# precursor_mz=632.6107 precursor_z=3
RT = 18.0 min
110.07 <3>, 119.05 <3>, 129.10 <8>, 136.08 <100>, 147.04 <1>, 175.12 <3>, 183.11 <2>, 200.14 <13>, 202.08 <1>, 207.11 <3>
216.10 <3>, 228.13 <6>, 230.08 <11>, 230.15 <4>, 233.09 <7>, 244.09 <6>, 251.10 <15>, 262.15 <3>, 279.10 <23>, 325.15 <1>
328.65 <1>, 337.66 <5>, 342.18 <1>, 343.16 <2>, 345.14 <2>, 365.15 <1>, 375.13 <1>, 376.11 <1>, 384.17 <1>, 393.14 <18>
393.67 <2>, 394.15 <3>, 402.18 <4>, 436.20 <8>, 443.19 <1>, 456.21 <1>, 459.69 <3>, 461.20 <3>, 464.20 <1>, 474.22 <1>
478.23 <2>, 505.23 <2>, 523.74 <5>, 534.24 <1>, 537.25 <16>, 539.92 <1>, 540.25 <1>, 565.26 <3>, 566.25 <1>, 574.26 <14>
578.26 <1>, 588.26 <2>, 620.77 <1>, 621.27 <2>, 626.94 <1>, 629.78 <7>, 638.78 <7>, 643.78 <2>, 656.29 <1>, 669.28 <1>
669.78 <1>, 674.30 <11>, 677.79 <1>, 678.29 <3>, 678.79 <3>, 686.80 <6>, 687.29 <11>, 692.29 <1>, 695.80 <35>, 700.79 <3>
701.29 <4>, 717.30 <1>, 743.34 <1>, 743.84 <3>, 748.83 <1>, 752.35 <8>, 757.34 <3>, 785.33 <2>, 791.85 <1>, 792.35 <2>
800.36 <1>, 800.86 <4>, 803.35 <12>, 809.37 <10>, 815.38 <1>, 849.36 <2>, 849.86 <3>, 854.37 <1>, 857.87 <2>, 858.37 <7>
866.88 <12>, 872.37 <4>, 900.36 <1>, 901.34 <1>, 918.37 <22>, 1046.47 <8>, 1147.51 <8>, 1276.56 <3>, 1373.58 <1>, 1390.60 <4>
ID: YDNINETKDEHTC(pam)SR
Assignment confidence: probable
Also possible: none in contention
Mods: propionamide on C13 | Chemical formula: C76H118N24O31S | Error: -0.7 ppm | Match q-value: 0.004 | Protein: Serine-repeat antigen protein 6 (SERA6, Q9TY96) | Residues: 970-984 | Neutral mass: 1894.810 Da | Stretches of unproven order: none
Interpreted peaks: 110.07: H immonium; 136.08: Y immonium; 175.12: y(1); 200.14: int(NI-CO); 202.08: int(DN-CO); 216.10: int(NE-CO); 228.13: int(NI); 230.08: int(DN); 230.15: int(TK); 244.09: int(NE); 251.10: a(2); 262.15: y(2); 279.10: b(2); 328.65: y(5)-H2O 2+; 337.66: y(5) 2+; 342.18: int(NIN); 343.16: int(DNI); 345.14: int(NET); 365.15: a(3); 375.13: b(3)-H2O; 376.11: b(3)-NH3; 393.14: b(3); 402.18: y(6) 2+; 436.20: y(3); 459.69: y(7) 2+; 474.22: int(ETKD); 523.74: y(8) 2+; 537.25: y(4); 539.92: y(13) 3+; 540.25: y(13) 3+ 13C; 565.26: y(9)-H2O 2+; 574.26: y(9) 2+; 578.26: y(14) 3+; 626.94: precursor-NH3 3+; 629.78: y(10)-H2O 2+; 638.78: y(10) 2+; 656.29: y(5)-H2O; 674.30: y(5); 686.80: y(11)-H2O 2+; 687.29: y(11)-NH3 2+; 695.80: y(11) 2+; 743.34: y(12)-H2O 2+; 743.84: y(12)-NH3 2+; 752.35: y(12) 2+; 785.33: y(6)-H2O; 800.36: y(13)-H2O 2+; 800.86: y(13)-NH3 2+; 803.35: y(6); 809.37: y(13) 2+; 857.87: y(14)-H2O 2+; 858.37: y(14)-NH3 2+; 866.88: y(14) 2+; 900.36: y(7)-H2O; 901.34: y(7)-NH3; 918.37: y(7); 1046.47: y(8); 1147.51: y(9); 1276.56: y(10); 1373.58: y(11)-NH3; 1390.60: y(11)

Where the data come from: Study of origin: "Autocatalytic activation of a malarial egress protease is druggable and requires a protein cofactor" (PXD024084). The origin of the sample is Plasmodium falciparum 3D7. Sample details: material: schizonts (in human erythrocytes); extract: anti-HA immunoprecipitate, SDS-PAGE gel band; fraction: gel band A. Digestion: trypsin. Instrument = Orbitrap Fusion Lumos; fragmentation = HCD.